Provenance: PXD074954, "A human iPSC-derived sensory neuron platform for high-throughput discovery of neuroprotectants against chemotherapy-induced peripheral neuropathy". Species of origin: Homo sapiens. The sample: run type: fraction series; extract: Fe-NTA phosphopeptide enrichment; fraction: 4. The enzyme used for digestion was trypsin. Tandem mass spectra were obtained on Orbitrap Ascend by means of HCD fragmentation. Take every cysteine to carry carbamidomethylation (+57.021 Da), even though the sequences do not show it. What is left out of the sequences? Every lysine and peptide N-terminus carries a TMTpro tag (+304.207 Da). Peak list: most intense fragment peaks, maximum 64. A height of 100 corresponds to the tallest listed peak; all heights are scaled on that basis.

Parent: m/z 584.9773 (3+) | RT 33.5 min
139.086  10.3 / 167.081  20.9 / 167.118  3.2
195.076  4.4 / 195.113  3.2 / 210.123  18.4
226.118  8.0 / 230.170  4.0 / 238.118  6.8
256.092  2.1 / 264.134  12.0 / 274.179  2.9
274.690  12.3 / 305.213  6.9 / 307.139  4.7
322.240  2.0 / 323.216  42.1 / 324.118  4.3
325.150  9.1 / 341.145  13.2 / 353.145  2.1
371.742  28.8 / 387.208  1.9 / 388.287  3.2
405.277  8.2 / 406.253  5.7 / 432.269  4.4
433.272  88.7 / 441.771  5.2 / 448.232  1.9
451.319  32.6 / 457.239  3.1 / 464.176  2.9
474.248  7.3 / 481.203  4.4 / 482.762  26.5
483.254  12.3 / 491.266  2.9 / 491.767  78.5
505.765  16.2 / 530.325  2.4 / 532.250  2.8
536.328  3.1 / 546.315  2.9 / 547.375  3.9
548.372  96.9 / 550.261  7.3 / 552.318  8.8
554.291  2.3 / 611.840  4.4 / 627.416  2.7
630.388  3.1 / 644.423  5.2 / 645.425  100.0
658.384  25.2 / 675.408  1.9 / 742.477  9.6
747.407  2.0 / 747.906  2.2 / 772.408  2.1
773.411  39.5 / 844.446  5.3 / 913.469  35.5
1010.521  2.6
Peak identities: y1+ +K = 451.319, y2+ +P = 548.372, y2++ = 274.690, y3+ +P = 645.425, y3++ = 323.216, y4+ +P = 742.477, y4++ = 371.742, b1+ +Q = 433.272, b2+ +P = 530.325, b3+ +Q = 658.384, b4+ +D = 773.411, b5+ +A = 844.446, y3-H2O+ = 627.416, y5-H3PO4++ = 406.253, y6-H3PO4++ = 441.771, y9-H3PO4++ = 611.840, b6-H3PO4+ = 913.469, b7-H3PO4+ = 1010.521, a1+ = 405.277, a3+ = 630.388, precursor-H3PO4+++ = 552.318, int. PP-CO = 167.118, int. PP = 195.113, int. PQ = 226.118, int. PQD = 341.145, cleaved tag = 305.213
Leading candidate: QPQDAS(ph)PPPK
P(correct): 99%
Molecular formula: C62[13C]14H124N15[15N]4O25P
Monoisotopic mass: 1751.9104 Da
Explained intensity: 66%
Bonds covered: 9 of 9
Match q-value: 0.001
From protein: Dynamin-binding protein (DNMBP, Q6XZF7)
Protein positions: 1402-1411
Taxon: Homo sapiens
Measured neutral mass: 1751.910 Da
Order taken from the database: none